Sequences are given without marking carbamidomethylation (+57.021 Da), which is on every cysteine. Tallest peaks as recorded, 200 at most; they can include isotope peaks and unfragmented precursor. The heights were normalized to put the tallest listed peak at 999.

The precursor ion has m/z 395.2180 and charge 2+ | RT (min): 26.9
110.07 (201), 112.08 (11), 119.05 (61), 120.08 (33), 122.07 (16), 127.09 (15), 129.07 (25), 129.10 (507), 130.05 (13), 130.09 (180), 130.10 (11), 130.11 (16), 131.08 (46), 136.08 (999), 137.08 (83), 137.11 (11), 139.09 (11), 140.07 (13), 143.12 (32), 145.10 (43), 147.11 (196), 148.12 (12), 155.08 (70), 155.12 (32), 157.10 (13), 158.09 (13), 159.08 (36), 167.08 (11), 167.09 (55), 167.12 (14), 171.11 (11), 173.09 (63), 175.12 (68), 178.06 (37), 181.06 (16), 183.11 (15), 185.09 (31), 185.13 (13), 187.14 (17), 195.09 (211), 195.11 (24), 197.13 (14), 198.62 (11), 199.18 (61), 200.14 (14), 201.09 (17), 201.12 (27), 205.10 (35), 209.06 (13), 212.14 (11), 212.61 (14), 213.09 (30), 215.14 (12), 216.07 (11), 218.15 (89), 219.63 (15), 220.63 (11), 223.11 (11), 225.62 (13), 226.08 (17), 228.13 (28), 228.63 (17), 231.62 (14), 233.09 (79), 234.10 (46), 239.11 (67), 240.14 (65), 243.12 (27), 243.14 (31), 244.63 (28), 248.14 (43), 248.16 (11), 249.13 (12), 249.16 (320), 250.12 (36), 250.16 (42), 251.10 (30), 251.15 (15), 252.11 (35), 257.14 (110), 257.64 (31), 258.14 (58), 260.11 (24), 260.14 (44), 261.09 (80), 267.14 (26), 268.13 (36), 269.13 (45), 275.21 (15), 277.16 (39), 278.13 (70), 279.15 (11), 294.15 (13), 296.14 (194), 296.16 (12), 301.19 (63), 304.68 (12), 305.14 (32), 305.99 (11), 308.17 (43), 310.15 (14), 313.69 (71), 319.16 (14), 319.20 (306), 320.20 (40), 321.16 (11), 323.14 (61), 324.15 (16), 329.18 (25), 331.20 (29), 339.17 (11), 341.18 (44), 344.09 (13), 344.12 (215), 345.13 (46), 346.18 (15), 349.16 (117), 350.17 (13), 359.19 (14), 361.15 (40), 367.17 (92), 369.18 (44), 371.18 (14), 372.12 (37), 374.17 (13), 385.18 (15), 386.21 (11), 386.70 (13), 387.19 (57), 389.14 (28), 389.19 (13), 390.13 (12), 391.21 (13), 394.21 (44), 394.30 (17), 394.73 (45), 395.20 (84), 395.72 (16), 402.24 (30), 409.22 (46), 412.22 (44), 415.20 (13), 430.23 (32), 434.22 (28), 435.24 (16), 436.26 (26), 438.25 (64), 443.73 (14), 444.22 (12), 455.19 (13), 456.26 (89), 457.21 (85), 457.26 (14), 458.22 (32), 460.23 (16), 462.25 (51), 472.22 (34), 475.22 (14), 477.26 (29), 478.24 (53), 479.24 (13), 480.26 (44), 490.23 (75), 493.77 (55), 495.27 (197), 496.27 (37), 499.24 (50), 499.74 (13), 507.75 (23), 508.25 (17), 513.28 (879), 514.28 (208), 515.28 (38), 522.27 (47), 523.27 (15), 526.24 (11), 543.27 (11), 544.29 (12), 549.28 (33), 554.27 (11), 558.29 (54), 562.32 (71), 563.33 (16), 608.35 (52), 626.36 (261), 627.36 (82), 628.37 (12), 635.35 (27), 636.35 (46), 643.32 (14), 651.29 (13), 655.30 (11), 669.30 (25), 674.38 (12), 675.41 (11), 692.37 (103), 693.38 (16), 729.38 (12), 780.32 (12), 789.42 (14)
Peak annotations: 147.11 y1; 218.15 y2; 319.20 y3; 456.26 y4; 228.63 y4++; 513.28 y5; 257.14 y5++; 626.36 y6; 313.69 y6++; 277.16 b2; 643.32 b6; 129.10 y1-H2O; 130.09 y1-NH3; 200.14 y2-H2O; 201.12 y2-NH3; 301.19 y3-H2O; 438.25 y4-H2O; 219.63 y4-H2O++; 495.27 y5-H2O; 248.14 y5-H2O++; 608.35 y6-H2O; 304.68 y6-H2O++; 554.27 b5-H2O; 249.16 a2; 386.21 prec-H2O++; 386.70 prec-NH3++; 789.42 prec; 143.12 int. LG-CO; 145.10 int. TA-CO; 155.08 int. TA-H2O; 167.09 int. GH-CO; 171.11 int. LG; 173.09 int. TA; 195.09 int. GH; 239.11 int. HT; 278.13 int. GHT-H2O; 296.14 int. GHT; 308.17 int. LGH; 310.15 int. HTA; 409.22 int. LGHT; 110.07 immonium H; 136.08 immonium Y; 137.08 immonium Y M+1; 148.12 y1 M+1; 250.16 a2 M+1; 257.64 y5++ M+1; 320.20 y3 M+1; 457.26 y4 M+1; 496.27 y5-H2O M+1; 514.28 y5 M+1; 515.28 y5 M+2; 627.36 y6 M+1; 628.37 y6 M+2
Interpretation: YLGHTAK
Probability: 0.99
Other possibilities: none in contention
Chemical formula: C36H56N10O10 | Error: +4.2 ppm | Share of listed intensity explained: 59% | Species: Homo sapiens | Order not shown by the fragments: none

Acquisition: The sample was sourced from Homo sapiens. The peptide ions were fragmented by HCD.